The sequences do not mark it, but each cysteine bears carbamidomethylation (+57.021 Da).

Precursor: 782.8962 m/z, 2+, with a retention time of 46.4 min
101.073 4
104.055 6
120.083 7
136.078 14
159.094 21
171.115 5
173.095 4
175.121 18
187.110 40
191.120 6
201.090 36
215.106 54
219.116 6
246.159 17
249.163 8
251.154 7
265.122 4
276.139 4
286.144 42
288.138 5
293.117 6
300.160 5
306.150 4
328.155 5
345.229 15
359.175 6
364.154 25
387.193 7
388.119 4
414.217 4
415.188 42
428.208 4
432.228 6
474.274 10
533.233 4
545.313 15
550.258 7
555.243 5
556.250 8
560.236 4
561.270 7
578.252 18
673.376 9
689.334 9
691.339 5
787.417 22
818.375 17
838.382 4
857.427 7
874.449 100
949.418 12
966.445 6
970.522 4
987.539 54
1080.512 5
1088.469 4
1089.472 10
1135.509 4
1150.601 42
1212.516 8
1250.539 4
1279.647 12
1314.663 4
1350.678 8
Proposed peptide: DVAEYISNQAEVAR - 99%
Mods: none | Share of listed intensity explained: 75% | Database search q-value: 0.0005 | Precursor neutral mass: 1563.778 Da | Residues whose order the peaks leave open: D1-V2
Ions assigned: imm. Q at 101.073, imm. Y at 136.078, internal VA at 171.115, internal AE-CO at 173.095, y1 at 175.121, a2 at 187.110, internal AE at 201.090, b2 at 215.106, y2 at 246.159, internal EY-CO at 265.122, b3 at 286.144, internal EY at 293.117, internal VAE at 300.160, y3 at 345.229, internal AEY at 364.154, a4 at 387.193, b4 at 415.188, y4 at 474.274, y5 at 545.313, a5 at 550.258, b5 at 578.252, y6 at 673.376, b6 at 691.339, y7 at 787.417, y8-NH3 at 857.427, y8 at 874.449, y9 at 987.539, y10 at 1150.601, y11 at 1279.647, y12 at 1350.678

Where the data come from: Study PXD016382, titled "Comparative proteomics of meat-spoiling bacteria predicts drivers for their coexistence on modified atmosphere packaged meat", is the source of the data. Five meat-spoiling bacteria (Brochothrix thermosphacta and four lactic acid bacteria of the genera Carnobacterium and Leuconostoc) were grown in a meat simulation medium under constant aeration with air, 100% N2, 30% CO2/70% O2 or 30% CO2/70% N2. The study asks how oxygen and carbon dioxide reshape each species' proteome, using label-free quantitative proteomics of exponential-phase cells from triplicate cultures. The proteins had been digested by trypsin. Instrument and fragmentation method: Q Exactive HF-X, HCD.